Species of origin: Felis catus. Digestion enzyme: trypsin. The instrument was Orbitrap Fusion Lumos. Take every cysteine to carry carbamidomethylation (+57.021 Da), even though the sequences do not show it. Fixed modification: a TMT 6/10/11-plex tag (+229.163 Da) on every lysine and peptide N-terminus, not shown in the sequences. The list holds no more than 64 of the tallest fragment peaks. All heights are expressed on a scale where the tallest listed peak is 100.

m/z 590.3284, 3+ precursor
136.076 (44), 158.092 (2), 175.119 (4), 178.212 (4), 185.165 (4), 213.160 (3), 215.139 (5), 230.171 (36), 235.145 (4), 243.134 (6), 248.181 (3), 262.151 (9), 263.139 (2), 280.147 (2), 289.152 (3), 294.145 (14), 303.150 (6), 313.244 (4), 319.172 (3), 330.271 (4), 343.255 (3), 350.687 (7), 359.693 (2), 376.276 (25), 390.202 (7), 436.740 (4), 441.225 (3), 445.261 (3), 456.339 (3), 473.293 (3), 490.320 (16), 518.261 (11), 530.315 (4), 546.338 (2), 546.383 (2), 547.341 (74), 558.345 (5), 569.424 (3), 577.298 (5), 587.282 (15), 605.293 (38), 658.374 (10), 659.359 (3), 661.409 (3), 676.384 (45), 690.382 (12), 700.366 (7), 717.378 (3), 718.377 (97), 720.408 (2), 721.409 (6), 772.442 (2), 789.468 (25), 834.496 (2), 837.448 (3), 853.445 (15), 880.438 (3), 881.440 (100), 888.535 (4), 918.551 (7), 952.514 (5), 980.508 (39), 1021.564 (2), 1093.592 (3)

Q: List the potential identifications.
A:
1. CQSLYVLEGNK, almost certain

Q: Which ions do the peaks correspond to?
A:
376.28 y1
490.32 y2
547.34 y3
676.38 y4
789.47 y5
888.54 y6
390.20 b1
518.26 b2
605.29 b3
718.38 b4
881.44 b5
980.51 b6
1093.59 b7
473.29 y2-NH3
530.32 y3-NH3
658.37 y4-H2O
659.36 y4-NH3
772.44 y5-NH3
587.28 b3-H2O
700.37 b4-H2O
577.30 a3
690.38 a4
853.45 a5
952.51 a6
185.17 VL-CO internal
213.16 VL internal
215.14 LE-CO internal
235.15 YV-CO internal
243.13 LE internal
263.14 YV internal
136.08 Y immonium
230.17 whole tag

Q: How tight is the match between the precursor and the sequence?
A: Theoretical m/z = 590.3271, thus error = +2.2 ppm.

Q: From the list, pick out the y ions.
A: y1, y2, y3, y4, y5 and y6.

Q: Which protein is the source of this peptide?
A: Sushi domain-containing protein (CFH, A0ABI7ZF47), residues 1086 to 1096.

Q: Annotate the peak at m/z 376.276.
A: That peak, m/z 376.276, is y1: the last residue (K), charge 1+.